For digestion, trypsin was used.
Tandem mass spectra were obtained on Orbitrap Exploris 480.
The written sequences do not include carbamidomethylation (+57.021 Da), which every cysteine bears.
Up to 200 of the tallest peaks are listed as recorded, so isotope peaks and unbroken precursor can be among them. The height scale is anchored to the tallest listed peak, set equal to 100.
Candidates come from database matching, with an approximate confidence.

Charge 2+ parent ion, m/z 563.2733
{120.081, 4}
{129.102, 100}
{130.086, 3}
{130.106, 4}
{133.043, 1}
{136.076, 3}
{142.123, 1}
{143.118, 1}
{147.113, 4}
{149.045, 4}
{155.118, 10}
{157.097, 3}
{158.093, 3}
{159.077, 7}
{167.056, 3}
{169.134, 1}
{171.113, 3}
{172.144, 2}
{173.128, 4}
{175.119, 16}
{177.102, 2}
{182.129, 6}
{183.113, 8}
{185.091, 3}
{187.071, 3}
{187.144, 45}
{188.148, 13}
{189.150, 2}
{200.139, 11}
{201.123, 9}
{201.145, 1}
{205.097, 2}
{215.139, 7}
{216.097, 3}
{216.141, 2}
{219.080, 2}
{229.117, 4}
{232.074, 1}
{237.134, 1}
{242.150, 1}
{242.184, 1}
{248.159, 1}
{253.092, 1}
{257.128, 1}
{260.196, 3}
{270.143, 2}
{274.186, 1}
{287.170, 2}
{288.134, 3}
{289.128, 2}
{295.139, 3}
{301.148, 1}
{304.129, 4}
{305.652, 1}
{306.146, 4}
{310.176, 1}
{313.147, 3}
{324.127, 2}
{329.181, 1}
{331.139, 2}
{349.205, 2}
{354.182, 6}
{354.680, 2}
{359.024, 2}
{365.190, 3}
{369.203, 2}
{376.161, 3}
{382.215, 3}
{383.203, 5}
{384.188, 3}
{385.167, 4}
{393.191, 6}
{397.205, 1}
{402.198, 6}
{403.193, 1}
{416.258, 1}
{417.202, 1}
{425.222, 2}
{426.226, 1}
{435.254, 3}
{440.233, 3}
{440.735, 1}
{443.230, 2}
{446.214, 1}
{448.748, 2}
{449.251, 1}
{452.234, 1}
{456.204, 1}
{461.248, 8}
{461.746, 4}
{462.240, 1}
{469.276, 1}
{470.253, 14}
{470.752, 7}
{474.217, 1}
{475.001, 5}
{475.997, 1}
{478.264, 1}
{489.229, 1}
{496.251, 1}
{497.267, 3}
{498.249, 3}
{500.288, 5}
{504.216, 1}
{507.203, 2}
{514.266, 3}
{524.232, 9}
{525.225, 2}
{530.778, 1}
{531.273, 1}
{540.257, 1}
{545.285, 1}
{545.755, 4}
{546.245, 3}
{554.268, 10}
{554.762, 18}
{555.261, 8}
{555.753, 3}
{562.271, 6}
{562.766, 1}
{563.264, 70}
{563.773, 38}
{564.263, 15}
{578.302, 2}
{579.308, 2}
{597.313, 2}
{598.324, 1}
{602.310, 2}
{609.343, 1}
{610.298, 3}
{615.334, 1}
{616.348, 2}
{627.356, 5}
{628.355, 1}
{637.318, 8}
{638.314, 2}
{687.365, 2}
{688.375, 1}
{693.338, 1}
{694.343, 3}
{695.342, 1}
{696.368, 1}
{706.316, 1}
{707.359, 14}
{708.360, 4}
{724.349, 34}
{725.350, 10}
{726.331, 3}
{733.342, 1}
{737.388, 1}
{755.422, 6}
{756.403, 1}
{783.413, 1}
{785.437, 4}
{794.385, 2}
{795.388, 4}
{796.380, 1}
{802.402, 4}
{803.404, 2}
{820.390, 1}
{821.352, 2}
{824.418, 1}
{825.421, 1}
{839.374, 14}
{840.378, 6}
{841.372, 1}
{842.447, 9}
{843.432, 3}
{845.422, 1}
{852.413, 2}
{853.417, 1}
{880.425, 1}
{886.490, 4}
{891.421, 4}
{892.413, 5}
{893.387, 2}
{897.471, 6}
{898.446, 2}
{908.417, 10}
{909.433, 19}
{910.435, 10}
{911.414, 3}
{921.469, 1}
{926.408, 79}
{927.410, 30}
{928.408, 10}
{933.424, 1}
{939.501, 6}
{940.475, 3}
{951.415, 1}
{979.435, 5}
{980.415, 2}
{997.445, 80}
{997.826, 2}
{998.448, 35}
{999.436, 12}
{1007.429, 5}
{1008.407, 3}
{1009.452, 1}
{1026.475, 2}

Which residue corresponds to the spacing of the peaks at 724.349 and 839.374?
With a residue mass of 115.027, aspartate (D) matches the gap of 115.025.

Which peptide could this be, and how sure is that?
1. KASDSLMSMR: very strong, 99%

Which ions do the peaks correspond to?
158.093 y1-NH3, 159.077 internal AS, 172.144 a2, 173.128 internal SL-CO, 175.119 y1, 182.129 b2-H2O, 183.113 b2-NH3, 200.139 b2, 201.123 internal SL, 201.145 b2 iso1, 219.080 internal MS, 270.143 b3-NH3, 287.170 b3, 376.161 y3-NH3, 384.188 b4-H2O, 385.167 b4-NH3, 393.191 y3, 402.198 b4, 489.229 b5, 507.203 y4-NH3, 524.232 y4, 554.268 prec-H2O²⁺, 554.762 prec-NH3²⁺, 555.261 prec-NH3²⁺ iso1, 602.310 b6, 637.318 y5, 724.349 y6, 725.350 y6 iso1, 820.390 b8, 839.374 y7, 840.378 y7 iso1, 926.408 y8, 927.410 y8 iso1, 928.408 y8 iso2, 933.424 b9-H2O, 979.435 y9-H2O, 980.415 y9-NH3, 997.445 y9, 998.448 y9 iso1

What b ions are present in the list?
b2, b3, b4, b5, b6 and b8.

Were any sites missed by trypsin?
Missed cleavage count: 1; located after K1.